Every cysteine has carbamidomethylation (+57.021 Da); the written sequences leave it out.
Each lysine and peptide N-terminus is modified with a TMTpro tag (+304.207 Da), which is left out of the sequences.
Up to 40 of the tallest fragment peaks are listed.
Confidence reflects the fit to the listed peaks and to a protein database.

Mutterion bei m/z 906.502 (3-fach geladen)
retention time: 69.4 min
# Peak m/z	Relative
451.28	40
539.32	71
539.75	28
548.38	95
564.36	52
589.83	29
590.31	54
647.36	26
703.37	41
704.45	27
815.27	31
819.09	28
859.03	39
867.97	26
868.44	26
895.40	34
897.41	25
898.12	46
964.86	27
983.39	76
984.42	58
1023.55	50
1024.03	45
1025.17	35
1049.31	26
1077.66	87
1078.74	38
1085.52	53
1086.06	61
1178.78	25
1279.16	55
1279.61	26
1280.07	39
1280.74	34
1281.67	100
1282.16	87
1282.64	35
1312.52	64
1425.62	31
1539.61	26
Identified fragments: 451.28 -> y1 +K | 548.38 -> y2 +P | 1077.66 -> y4 +PK | 539.32 -> y4^2+ | 1178.78 -> y5 +T | 589.83 -> y5^2+ | 647.36 -> y6^2+ +N | 867.97 -> y10^2+ | 868.44 -> b5 | 983.39 -> b6 +D | 1312.52 -> b9 +ITD | 1425.62 -> b10 +I | 1539.61 -> b11 +N | 1086.06 -> b14^2+ +TPK | 590.31 -> b3-H2O or b8-H2O^2+ | 984.42 -> b6 M+1 | 1078.74 -> y4 M+1
Rank 1: SESQ(deam)MDITDINTPKPK [95%]
Calculated mass: 2716.4775 Da
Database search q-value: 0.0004
Organism: Macaca mulatta
Order taken from the database: S1-M5, I7-D9, P13-K14

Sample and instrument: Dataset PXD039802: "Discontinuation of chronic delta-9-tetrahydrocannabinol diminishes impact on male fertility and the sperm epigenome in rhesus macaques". The sample material stems from Macaca mulatta. Conditions of this sample: run type: fraction series; material: seminal fluid; mixed conditions: pre-THC, moderate THC, heavy THC and post-discontinuation samples plus pooled reference. Peptides were produced with trypsin as the protease. Acquisition was done on Orbitrap Fusion. The fragment scans are low resolution (about ±0.5 m/z).